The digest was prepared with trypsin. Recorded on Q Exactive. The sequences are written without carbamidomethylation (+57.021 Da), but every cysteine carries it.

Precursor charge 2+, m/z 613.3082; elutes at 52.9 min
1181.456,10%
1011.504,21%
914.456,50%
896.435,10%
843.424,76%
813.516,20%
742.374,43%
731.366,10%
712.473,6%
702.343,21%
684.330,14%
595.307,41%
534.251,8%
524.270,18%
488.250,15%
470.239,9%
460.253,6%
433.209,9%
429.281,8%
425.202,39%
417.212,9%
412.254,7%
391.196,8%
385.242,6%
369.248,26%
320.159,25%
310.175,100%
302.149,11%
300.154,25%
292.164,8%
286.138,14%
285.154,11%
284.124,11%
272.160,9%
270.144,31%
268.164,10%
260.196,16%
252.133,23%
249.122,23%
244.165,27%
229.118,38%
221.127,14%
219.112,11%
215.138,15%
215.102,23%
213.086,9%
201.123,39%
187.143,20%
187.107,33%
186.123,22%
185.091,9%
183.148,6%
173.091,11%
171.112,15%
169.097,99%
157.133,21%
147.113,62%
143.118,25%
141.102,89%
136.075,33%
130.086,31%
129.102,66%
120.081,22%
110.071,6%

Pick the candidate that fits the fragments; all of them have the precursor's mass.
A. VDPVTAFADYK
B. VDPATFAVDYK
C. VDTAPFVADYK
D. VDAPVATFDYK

(B)
Matching b and y ions: 6 for A, 11 for B, 7 for C and 7 for D.

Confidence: very high
Peaks accounted for:
y2	310.175
int(PA)	169.097
int(PA-CO)	141.102
y7	843.424
y1-H2O	129.102
y1	147.113
y8	914.456
y6	742.374
y5	595.307
y3	425.202
Y immonium	136.075
a2	187.107
int(PAT)	270.144
y1-NH3	130.086
int(ATF)	320.159
int(AV-CO)	143.118
b2	215.102
int(PAT-H2O)	252.133
int(TF)	249.122
F immonium	120.081
b7	702.343
y9	1011.504
y4	524.270
int(AV)	171.112
int(PATFA)	488.250
b7-H2O	684.330
int(TF-CO)	221.127
int(AVD)	286.138
int(FA)	219.112
int(AT)	173.091
int(ATF-H2O)	302.149
int(DPA)	284.124
int(FAVD)	433.209
int(PATF)	417.212
int(DP-CO)	185.091
int(DP)	213.086
int(ATFA)	391.196
y2-H2O	292.164
Probable second peptide in the scan: DLAITGIIGKPK (2+), giving b2 229.118, y2 244.165, b3 300.154, y4 429.281, y7 712.473, y8 813.516